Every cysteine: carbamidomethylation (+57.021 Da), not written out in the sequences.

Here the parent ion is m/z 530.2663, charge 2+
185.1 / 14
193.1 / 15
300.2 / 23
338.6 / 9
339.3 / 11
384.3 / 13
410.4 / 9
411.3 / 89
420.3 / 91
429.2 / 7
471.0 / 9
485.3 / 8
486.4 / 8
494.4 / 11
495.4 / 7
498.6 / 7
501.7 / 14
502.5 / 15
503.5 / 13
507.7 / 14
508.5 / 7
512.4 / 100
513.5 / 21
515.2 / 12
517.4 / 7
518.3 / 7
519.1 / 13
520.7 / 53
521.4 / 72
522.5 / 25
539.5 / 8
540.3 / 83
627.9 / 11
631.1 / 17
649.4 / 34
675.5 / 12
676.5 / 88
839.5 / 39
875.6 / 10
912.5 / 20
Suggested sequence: GYYK(+8)EPER(+10)
Reliability: high, 99%
Runners-up: -
PTMs: a heavy SILAC label on K4 and a heavy SILAC label on R8; Chemical formula: C35[13C]12H68N6[15N]6O15; Calculated monoisotopic mass: 1058.5152 Da; Precursor error: +2.7 ppm; Backbone bonds with an ion: 5 of 7; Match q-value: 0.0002; Observed mass: 1058.518 Da; Residues whose order the peaks leave open: G1-Y2, P6-E7
Explained peaks: 420.3 -> y6^2+ | 411.3 -> y3 | 676.5 -> y5 | 540.3 -> y4 | 521.4 -> prec-H2O^2+ | 839.5 -> y6 | 649.4 -> b5 | 193.1 -> a2 | 185.1 -> y1 | 384.3 -> b3 | 875.6 -> b7

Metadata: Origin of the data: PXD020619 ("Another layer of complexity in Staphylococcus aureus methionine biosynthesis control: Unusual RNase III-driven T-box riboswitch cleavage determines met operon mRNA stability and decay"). This one is from Staphylococcus aureus subsp. aureus str. Newman. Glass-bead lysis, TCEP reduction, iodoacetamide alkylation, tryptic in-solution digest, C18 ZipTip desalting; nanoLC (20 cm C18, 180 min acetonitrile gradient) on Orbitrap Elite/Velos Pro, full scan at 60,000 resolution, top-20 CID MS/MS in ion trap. Enzymatic digestion was performed using trypsin. Note that fragmentation was by CID. Fragment masses are of low resolution, good to about 0.5 m/z.